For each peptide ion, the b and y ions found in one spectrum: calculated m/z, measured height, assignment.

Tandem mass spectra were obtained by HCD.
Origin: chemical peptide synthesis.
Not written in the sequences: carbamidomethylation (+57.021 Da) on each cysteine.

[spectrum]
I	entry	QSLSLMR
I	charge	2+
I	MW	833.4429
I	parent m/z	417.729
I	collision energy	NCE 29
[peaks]
175.12 (0.234) = y1+
216.10 (0.035) = b2+
253.64 (0.006) = y4++
306.16 (0.291) = y2+
310.18 (0.007) = y5++
329.18 (0.018) = b3+
419.24 (0.329) = y3+
506.28 (1.000) = y4+
619.36 (0.489) = y5+
706.39 (0.238) = y6+

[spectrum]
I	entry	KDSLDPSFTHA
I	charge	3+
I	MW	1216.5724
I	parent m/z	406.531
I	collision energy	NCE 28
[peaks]
227.11 (0.533) = y2+
244.13 (0.316) = b2+
328.16 (0.271) = y3+
330.16 (0.918) = y6++
331.16 (0.216) = b3+
444.25 (0.378) = b4+
475.23 (0.377) = y4+
559.27 (1.000) = b5+
562.26 (0.517) = y5+
659.31 (0.344) = y6+

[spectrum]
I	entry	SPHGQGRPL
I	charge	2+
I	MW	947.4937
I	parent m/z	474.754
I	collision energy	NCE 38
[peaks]
229.15 (0.222) = y2+
322.15 (0.065) = b3+
382.71 (0.547) = y7++
431.24 (0.048) = y8++
442.28 (0.122) = y4+
570.34 (0.120) = y5+
627.36 (1.000) = y6+
764.42 (0.312) = y7+

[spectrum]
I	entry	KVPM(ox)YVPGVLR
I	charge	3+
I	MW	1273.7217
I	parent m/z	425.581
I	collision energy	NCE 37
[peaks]
175.12 (0.397) = y1+
228.17 (0.046) = b2+
236.63 (0.033) = b4++
271.18 (0.147) = y5++
288.20 (0.070) = y2+
325.22 (0.068) = b3+
387.27 (0.036) = y3+
444.29 (0.215) = y4+
472.26 (0.201) = b4+
541.35 (1.000) = y5+
635.32 (0.059) = b5+
640.41 (0.020) = y6+
734.39 (0.080) = b6+

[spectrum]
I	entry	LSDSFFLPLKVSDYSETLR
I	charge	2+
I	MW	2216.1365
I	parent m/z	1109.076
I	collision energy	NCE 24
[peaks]
175.12 (0.084) = y1+
389.25 (0.054) = y3+
403.18 (0.025) = b4+
550.25 (0.039) = b5+
605.33 (0.022) = y5+
697.32 (0.211) = b6+
704.38 (0.091) = y12++
760.92 (0.086) = y13++
768.39 (0.374) = y6+
810.40 (0.233) = b7+
834.45 (0.099) = y14++
883.42 (0.019) = y7+
907.99 (0.055) = y15++
951.50 (0.248) = y16++
970.45 (0.188) = y8+
1009.02 (0.060) = y17++
1020.54 (0.022) = b9+
1052.53 (0.018) = y18++
1069.52 (0.199) = y9+
1197.61 (0.104) = y10+
1247.70 (0.095) = b11+
1310.70 (0.034) = y11+
1407.75 (1.000) = y12+
1449.76 (0.160) = b13+
1520.83 (0.133) = y13+
1667.90 (0.073) = y14+
1828.90 (0.015) = b16+

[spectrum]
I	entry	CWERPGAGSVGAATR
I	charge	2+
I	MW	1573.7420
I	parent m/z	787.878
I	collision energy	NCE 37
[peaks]
175.12 (0.444) = y1+
347.12 (0.238) = b2+
475.26 (0.035) = y5+
476.16 (0.055) = b3+
501.22 (0.072) = b9++
550.30 (0.271) = y12++
579.26 (0.065) = b11++
632.26 (0.269) = b4+
718.38 (0.042) = y8+
846.44 (0.046) = y10+
943.50 (1.000) = y11+
1157.52 (0.051) = b11+
1228.55 (0.068) = b12+

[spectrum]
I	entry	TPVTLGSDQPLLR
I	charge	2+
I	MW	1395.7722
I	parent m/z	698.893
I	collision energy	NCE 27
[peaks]
175.12 (0.082) = y1+
199.11 (0.276) = b2+
288.20 (0.035) = y2+
298.18 (0.478) = b3+
399.22 (0.350) = b4+
401.29 (0.011) = y3+
443.24 (0.003) = y8++
498.34 (0.194) = y4+
499.79 (0.040) = y9++
512.31 (0.170) = b5+
550.31 (0.041) = y10++
569.33 (0.065) = b6+
599.84 (0.042) = y11++
626.40 (0.243) = y5+
648.37 (0.298) = y12++
656.36 (0.016) = b7+
741.43 (0.100) = y6+
771.39 (0.051) = b8+
828.46 (0.200) = y7+
885.48 (1.000) = y8+
899.45 (0.041) = b9+
998.56 (0.379) = y9+
1099.61 (0.562) = y10+
1109.58 (0.011) = b11+
1198.68 (0.155) = y11+
1222.67 (0.011) = b12+
1295.73 (0.006) = y12+

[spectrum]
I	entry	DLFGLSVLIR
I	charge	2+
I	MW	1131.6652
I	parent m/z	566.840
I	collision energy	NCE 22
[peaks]
175.12 (0.090) = y1+
229.12 (0.679) = b2+
288.20 (0.116) = y2+
350.74 (0.018) = y6++
376.19 (0.238) = b3+
401.29 (0.157) = y3+
433.21 (0.225) = b4+
452.78 (0.865) = y8++
500.36 (0.174) = y4+
509.33 (0.019) = y9++
546.29 (0.204) = b5+
587.39 (0.776) = y5+
633.32 (0.059) = b6+
700.47 (0.224) = y6+
732.39 (0.016) = b7+
757.49 (1.000) = y7+
845.48 (0.042) = b8+
904.56 (0.829) = y8+
958.56 (0.019) = b9+

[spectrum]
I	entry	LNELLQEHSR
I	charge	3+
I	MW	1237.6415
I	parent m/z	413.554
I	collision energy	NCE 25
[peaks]
175.12 (0.050) = y1+
200.11 (0.021) = y3++
228.13 (0.304) = b2+
262.15 (0.160) = y2+
264.63 (0.021) = y4++
328.66 (0.167) = y5++
357.18 (0.323) = b3+
385.20 (0.889) = y6++
399.21 (0.282) = y3+
441.74 (0.490) = y7++
470.26 (0.066) = b4+
489.26 (0.038) = b8++
506.26 (0.601) = y8++
528.25 (0.511) = y4+
563.29 (1.000) = y9++
583.34 (0.007) = b5+
656.31 (0.687) = y5+
769.40 (0.508) = y6+
882.48 (0.191) = y7+
1011.52 (0.003) = y8+